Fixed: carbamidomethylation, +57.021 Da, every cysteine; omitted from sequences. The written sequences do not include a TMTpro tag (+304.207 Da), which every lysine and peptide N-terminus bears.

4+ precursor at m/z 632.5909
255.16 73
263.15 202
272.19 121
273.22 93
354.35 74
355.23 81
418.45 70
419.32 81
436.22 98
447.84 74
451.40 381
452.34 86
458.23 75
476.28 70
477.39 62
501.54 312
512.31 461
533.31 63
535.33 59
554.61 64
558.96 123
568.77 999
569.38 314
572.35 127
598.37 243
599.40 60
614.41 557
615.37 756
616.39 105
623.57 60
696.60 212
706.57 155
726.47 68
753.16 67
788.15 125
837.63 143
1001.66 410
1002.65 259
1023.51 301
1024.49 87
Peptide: MVTEEEIQFYVQQFK
Chance of being right: 99%
Close rivals: none
Molecular formula: C104[13C]14H181N21[15N]4O33S
Precursor mass error: +0.8 ppm
Cleavages seen: 11 of 14
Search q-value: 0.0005
Protein: Bifunctional epoxide hydrolase 2 (EPHX2, P34913)
Location: 441-455
Taxon: Homo sapiens
Peak identities: 451.40: y1 +K, 598.37: y2 +F, 726.47: y3 +Q, 558.96: y6++ +YVQ, 696.60: y8++ +QF, 753.16: y9++ +I, 436.22: b1 +M, 535.33: b2 +V, 447.84: b5++ +TEE, 1023.51: b6 +E, 512.31: b6++, 568.77: b7++ +I, 706.57: b9++ +QF, 788.15: b10++ +Y, 837.63: b11++ +V, 452.34: y1 13C, 599.40: y2 13C, 1024.49: b6 13C

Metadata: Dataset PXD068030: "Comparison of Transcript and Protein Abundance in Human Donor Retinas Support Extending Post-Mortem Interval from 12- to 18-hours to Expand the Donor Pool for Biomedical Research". This sample is of Homo sapiens origin. The sample: material: retina (macular punch inferior to fovea); mixed in multiplex: post-mortem interval 12 h and 18 h, 7 donors; fraction: high pH fraction 30% acetonitrile. Digestion: trypsin. Instrument: Orbitrap Eclipse (fragmentation by CID). MS2 resolution: low (0.5 m/z tolerance).